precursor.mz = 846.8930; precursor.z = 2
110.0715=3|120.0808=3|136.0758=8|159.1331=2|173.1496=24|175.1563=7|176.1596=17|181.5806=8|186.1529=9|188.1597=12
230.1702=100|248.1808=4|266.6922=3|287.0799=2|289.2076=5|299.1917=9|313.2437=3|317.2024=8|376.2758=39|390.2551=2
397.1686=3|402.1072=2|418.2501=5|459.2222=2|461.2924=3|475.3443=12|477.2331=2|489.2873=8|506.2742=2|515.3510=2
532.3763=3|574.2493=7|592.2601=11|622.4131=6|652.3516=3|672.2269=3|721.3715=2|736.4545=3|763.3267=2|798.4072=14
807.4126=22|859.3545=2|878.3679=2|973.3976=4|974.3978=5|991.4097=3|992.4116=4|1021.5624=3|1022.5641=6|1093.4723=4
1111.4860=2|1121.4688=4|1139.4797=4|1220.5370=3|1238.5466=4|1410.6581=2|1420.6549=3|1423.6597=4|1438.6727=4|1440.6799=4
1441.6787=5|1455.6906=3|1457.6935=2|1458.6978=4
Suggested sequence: [TMT6plex]-S[Phospho]C[Carbamidomethyl]DGNNNFVK[TMT6plex] [secure]
Modifications: a TMT 6/10/11-plex tag on the N-terminus, phosphorylation on S1, carbamidomethylation on C2 and a TMT 6/10/11-plex tag on K10
Formula: C62[13C]8H112N17[15N]2O25PS
Mass error: -1.8 ppm
Explained intensity: 41%
Bonds covered: 6 of 9
Taxon: Plasmodium falciparum
Residues whose order the peaks leave open: C2-D3, G4-N6
Peaks accounted for: 120.0808 is immonium F | 230.1702 is intact tag | 376.2758 is y1 | 397.1686 is b1 | 459.2222 is b2-H3PO4 | 475.3443 is y2 | 574.2493 is b3-H3PO4 | 622.4131 is y3 | 672.2269 is b3 | 736.4545 is y4 | 859.3545 is b6-H3PO4 | 973.3976 is b7-H3PO4 | 974.3978 is b7-H3PO4 iso1 | 1021.5624 is y7

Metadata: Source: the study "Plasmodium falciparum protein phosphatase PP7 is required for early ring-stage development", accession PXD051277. Sample: Plasmodium falciparum 3D7. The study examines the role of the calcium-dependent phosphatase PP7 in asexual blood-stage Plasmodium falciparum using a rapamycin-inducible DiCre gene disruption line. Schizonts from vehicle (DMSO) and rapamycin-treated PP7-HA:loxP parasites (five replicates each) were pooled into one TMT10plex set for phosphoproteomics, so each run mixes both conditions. Conditions of this sample: strain: 3D7 DiCre PP7-HA:loxP; material: schizonts (saponin-lysed parasite pellet); medium: RPMI 1640 with Albumax II in human erythrocytes; extract: SMOAC phosphopeptide enrichment, basic reversed-phase fractionation; tmt channels: vehicle (DMSO) vs rapamycin-induced PP7 disruption, 5 each; fraction: fraction 4. The peptides come from proteins digested with trypsin. MS instrument: Orbitrap Eclipse | fragmentation: HCD.